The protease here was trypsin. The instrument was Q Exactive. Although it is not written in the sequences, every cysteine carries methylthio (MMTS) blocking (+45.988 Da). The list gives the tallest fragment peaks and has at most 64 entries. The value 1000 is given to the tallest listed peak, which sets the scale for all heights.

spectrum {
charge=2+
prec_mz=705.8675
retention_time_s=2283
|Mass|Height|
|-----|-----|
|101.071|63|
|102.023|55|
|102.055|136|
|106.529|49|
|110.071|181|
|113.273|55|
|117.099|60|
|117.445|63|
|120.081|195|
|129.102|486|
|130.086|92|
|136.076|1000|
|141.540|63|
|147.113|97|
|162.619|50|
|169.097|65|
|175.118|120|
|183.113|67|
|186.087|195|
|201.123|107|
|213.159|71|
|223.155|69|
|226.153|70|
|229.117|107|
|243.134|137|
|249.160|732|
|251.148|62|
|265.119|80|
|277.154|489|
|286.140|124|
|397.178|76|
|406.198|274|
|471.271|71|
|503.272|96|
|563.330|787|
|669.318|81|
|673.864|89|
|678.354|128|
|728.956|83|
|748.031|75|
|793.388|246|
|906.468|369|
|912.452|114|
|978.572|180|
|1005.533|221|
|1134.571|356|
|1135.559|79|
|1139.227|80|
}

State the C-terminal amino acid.
It is arginine (R).

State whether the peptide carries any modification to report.
None.

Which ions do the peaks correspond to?
175.12 → y1 +R
563.33 → y4 +PKY
678.35 → y5 +D
793.39 → y6 +D
906.47 → y7 +L
1005.53 → y8 +V
503.27 → y8²⁺
1134.57 → y9 +E
277.15 → b2 +YL
406.20 → b3 +E
249.16 → a2
201.12 → int(EV-CO)
213.16 → int(VL)
226.15 → int(PK)
229.12 → int(EV)
243.13 → int(LE)
102.06 → immonium E
136.08 → immonium Y

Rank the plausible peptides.
YLEVLDDPKYR [99%]

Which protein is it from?
Chitinase-like protein EN03 (LOC103523836, A0A3Q0JKF3), residues 119 to 129.